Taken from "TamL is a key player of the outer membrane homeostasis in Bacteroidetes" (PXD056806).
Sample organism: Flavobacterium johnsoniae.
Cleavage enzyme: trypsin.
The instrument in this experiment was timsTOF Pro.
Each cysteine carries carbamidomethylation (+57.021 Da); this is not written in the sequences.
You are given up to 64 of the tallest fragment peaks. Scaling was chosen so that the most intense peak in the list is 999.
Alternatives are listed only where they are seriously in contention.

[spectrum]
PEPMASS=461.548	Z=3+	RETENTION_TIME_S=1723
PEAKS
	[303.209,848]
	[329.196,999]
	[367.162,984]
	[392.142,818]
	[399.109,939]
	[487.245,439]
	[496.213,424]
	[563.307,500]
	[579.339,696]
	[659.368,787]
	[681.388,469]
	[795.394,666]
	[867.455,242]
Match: TWDNADTFEKR (0.60)
Matched peaks: y2 = 303.209 | y6 = 795.394